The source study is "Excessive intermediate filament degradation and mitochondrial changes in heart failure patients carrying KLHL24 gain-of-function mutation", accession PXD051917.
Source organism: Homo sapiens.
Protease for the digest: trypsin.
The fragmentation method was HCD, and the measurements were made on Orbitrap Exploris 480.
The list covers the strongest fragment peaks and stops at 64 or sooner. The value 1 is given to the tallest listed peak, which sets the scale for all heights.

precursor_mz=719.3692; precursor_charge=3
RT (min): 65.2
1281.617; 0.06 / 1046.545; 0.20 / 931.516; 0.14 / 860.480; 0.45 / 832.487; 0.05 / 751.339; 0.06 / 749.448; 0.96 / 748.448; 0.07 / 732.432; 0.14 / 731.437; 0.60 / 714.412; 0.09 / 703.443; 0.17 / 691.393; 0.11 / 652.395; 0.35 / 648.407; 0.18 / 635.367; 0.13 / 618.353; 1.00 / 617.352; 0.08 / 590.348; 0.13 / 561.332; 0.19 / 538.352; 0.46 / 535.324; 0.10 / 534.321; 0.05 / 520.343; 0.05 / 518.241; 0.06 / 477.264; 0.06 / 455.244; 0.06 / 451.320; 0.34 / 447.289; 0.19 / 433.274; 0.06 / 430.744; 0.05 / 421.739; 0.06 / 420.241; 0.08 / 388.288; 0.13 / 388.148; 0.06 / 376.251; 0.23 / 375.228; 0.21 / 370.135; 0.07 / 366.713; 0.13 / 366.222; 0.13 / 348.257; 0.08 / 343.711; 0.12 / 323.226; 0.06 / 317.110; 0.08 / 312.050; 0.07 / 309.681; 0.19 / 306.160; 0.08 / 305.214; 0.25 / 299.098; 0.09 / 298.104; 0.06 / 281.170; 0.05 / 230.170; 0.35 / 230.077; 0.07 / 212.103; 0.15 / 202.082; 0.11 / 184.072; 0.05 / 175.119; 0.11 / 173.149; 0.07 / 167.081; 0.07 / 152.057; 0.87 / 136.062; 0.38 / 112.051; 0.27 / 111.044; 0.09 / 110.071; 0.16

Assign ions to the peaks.
| m/z | ion |
|---|---|
| 451.320 | y1 +K[TMTpro] |
| 538.352 | y2 +S |
| 652.395 | y3 +N |
| 749.448 | y4 +P |
| 375.228 | y4++ |
| 455.244 | y5++ +C[Carbamidomethyl] |
| 376.251 | b1 +[TMTpro]-A |
| 447.289 | b2 +A |
| 561.332 | b3 +N |
| 618.353 | b4 +G |
| 731.437 | b5 +L |
| 860.480 | b6 +E |
| 931.516 | b7 +A |
| 1046.545 | b8 +D |
| 520.343 | y2-H2O |
| 635.367 | y3-NH3 |
| 366.222 | y4-H2O++ |
| 366.713 | y4-NH3++ |
| 714.412 | b5-NH3 |
| 348.257 | a1 |
| 703.443 | a5 |
| 832.487 | a6 |
| 184.072 | internal NS-H2O |
| 202.082 | internal NS |
| 212.103 | internal PN |
| 230.077 | internal DN |
| 299.098 | internal DNS-H2O |
| 317.110 | internal DNS |
| 388.148 | internal ADNS |
| 305.214 | intact tag |

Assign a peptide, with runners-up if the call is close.
[TMTpro]-AANGLEADNSC[Carbamidomethyl]PNSK[TMTpro]
Reliability: confident, 99%